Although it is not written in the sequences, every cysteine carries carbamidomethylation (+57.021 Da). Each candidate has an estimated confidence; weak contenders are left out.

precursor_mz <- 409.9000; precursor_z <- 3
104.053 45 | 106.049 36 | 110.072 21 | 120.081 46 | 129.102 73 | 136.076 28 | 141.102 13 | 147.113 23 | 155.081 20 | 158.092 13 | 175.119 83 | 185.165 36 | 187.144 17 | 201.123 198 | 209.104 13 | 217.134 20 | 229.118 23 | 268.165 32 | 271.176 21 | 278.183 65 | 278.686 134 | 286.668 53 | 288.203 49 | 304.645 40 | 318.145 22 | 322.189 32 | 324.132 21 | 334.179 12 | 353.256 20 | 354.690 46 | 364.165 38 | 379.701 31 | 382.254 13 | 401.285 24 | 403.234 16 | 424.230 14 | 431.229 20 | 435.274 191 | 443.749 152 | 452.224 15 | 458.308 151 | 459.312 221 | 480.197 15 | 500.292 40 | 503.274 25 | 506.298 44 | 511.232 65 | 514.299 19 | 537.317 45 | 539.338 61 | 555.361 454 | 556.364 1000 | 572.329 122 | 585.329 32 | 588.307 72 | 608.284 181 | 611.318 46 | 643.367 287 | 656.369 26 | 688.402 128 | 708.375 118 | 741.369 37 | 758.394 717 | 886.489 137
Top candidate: DIIKDAHFIR
Match confidence: 99%
Lower-ranked matches: -
Mods: none | Elemental formula: C56H90N16O15 | Monoisotopic mass: 1226.6772 Da | Precursor error: +0.8 ppm | Share of listed intensity explained: 40% | Backbone bonds with an ion: 8 of 9 | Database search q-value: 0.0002
Peak assignments: y6 758.39; y5 643.37; a2 201.12; y3 435.27; y7^2+ 443.75; y7 886.49; y4 572.33; y1 175.12; y4^2+ 286.67; y2 288.20; imm. F 120.08; y8^2+ 500.29; y6-NH3 741.37; y5^2+ 322.19; b5 585.33; y6^2+ 379.70; b2 229.12; imm. H 110.07; y2-NH3 271.18; int(DAH) 324.13; int(KDAH) 452.22; y1-NH3 158.09

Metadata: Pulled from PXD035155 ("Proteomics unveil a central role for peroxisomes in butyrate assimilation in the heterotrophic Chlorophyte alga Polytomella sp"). The biological source of the sample is Polytomella sp. SAG 198.80. Recorded for this sample: strain: SAG 198.80; material: cells; medium: HBP medium with butyrate (1 gC/L); time: exponential growth phase. Proteins were digested with trypsin. Spectra were acquired on Q Exactive HF.